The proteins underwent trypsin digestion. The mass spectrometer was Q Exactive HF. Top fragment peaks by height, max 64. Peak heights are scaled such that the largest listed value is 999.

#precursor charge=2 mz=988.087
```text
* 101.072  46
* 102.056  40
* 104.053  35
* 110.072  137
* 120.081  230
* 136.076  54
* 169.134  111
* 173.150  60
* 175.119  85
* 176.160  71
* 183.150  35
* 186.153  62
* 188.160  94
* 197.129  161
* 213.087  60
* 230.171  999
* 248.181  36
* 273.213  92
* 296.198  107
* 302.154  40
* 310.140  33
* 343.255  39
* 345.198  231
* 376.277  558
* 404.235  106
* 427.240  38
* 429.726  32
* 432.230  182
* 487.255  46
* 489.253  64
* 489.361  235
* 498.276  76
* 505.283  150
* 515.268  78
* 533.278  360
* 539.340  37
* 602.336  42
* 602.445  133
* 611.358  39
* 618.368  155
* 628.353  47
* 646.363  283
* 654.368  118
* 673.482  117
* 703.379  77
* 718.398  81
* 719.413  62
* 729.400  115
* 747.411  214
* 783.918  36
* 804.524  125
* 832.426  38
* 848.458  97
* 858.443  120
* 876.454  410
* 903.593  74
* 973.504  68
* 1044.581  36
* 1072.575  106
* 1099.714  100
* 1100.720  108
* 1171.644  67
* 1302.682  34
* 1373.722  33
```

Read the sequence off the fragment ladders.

Charge 2+ and m/z 988.087 put the neutral mass of the precursor at 1974.159 Da.

y ladder as read from the C-terminus, with water plus a proton (19.018) as the base:
y1 376.277: +357.259 = K(+229.16)
y2 489.361: +113.084 = L/I
y3 602.445: +113.084 = L/I
y4 673.482: +71.037 = A
y5 804.524: +131.042 = M
y6 903.593: +99.069 = V
y8 1099.714: +196.121 = possibly P + V (order not shown)
MH+ exceeds the last y ion by 875.45, corresponding to an unread stretch

b series, N-terminal residue first, counted from a proton (1.007):
b1 345.198: +344.191 = D with the terminal +229.16
b2 432.230: +87.032 = S
b3 533.278: +101.048 = T
b4 646.363: +113.085 = L/I
b5 747.411: +101.048 = T
b6 876.454: +129.043 = E
b7 973.504: +97.050 = P
b8 1072.575: +99.071 = V
b9 1171.644: +99.069 = V
b10 1302.682: +131.038 = M
b11 1373.722: +71.040 = A
Remainder from the last b ion to MH+ minus water: 583.43 = an unread stretch

The match is (+229.16)-DSTLTEPVVMALLK(+229.16) (calculated mass 1974.148 Da). The masses do not tell L from I, so that choice is not read from the ladders.

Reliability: 99%
Annotated peaks: 102.056 [imm. E]; 104.053 [imm. M]; 169.134 [PV-CO internal]; 197.129 [PV internal]; 230.171 [cleaved tag]; 296.198 [PVV internal]; 302.154 [VMA internal]; 345.198 [b1]; 376.277 [y1]; 404.235 [a2]; 427.240 [PVVM internal]; 432.230 [b2]; 489.361 [y2]; 498.276 [PVVMA internal]; 505.283 [a3]; 515.268 [b3-H2O]; 533.278 [b3]; 602.445 [y3]; 611.358 [PVVMAL internal]; 618.368 [a4]; 628.353 [b4-H2O]; 646.363 [b4]; 673.482 [y4]; 719.413 [a5]; 729.400 [b5-H2O]; 747.411 [b5]; 804.524 [y5]; 848.458 [a6]; 858.443 [b6-H2O]; 876.454 [b6]; 903.593 [y6]; 973.504 [b7]; 1044.581 [a8]; 1072.575 [b8]; 1099.714 [y8]; 1100.720 [y8 iso1]; 1171.644 [b9]; 1302.682 [b10]; 1373.722 [b11]